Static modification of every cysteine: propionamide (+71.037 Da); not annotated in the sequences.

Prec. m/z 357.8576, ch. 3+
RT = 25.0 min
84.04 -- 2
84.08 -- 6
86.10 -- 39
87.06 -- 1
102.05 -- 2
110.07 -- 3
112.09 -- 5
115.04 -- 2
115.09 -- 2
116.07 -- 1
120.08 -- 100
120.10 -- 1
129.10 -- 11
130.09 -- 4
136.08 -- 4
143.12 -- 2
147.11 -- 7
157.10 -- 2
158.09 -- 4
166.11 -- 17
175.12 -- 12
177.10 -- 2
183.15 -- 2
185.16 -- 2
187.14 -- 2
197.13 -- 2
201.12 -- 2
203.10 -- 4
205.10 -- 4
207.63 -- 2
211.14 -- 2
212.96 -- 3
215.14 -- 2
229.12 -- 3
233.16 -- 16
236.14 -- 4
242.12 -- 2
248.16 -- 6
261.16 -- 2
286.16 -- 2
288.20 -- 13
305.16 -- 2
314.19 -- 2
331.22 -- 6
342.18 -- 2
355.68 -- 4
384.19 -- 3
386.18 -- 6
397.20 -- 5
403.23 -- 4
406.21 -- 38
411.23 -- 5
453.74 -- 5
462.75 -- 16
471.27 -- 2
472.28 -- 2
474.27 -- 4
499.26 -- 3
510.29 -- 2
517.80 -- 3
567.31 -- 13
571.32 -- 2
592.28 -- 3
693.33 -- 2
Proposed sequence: FLTTYDRR - 99%
Elemental formula: C48H74N14O14; Monoisotopic mass: 1070.5509 Da; Intensity explained: 67%; Bonds covered: 6 of 7; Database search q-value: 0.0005; Protein match: 1-phosphatidylinositol-5-phosphate 4-kinase (PIP4K2B, F1MHT2); Residues: 139-146; Order taken from the database: Y5-D6
Matched peaks: 120.08 is imm. F; 86.10 is imm. L/I; 406.21 is y6++; 166.11 is y2++; 233.16 is a2; 462.75 is y7++; 175.12 is y1; 331.22 is y2; 112.09 is imm. R-NH3; 397.20 is y6-H2O++; 453.74 is y7-H2O++; 158.09 is y1-NH3; 355.68 is y5++; 136.08 is imm. Y; 203.10 is internal-TT; 592.28 is y4-NH3; 305.16 is y4++; 261.16 is b2; 187.14 is internal-LT-CO; 693.33 is y5-NH3; 197.13 is internal-LT-H2O; 215.14 is internal-LT; 314.19 is y2-NH3

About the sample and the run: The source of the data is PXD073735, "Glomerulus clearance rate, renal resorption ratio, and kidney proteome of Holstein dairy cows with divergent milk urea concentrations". The sample was prepared from Bos taurus. Experimental condition: strain: German Holstein; material: kidney cortex and medulla; medium: total mixed ration, 15% crude protein. Peptides were produced with trypsin as the protease. The mass spectrometer used for acquisition was Q Exactive HF.